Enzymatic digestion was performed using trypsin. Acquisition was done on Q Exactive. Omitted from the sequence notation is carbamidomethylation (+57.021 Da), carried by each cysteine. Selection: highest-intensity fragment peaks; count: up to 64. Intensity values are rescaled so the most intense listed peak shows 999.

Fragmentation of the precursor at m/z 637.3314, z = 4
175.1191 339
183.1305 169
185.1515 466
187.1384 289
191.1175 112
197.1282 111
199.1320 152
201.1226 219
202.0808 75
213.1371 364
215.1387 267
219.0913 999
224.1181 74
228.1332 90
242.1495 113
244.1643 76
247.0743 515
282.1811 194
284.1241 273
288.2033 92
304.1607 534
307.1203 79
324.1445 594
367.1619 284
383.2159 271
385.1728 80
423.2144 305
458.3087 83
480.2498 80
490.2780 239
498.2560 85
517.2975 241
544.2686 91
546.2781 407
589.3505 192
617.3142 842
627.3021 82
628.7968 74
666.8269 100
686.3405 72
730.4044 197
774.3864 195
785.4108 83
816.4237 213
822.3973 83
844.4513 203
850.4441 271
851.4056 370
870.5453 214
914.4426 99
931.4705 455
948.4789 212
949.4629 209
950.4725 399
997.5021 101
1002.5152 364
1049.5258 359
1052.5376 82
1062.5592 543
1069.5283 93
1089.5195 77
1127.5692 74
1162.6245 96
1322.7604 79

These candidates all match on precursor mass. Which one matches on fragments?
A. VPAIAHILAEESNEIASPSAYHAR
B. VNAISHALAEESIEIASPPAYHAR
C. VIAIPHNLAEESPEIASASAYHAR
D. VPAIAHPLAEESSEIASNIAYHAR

Choice D, VPAIAHPLAEESSEIASNIAYHAR. Matched b and y ions per candidate: 7 for A, 5 for B, 5 for C and 12 for D.

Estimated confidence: near certain, 99%
Peaks accounted for: 175.12 = y1+; 197.13 = b2+; 282.18 = internal PAI; 383.22 = y3+; 490.28 = internal PAIAH; 546.28 = y4+; 589.35 = b6+; 617.31 = y5+; 627.30 = internal PLAEES; 730.40 = y6+; 774.39 = y14++; 816.42 = y23+++; 844.45 = y7+; 914.44 = y8-NH3+; 931.47 = y8+; 1002.52 = y9+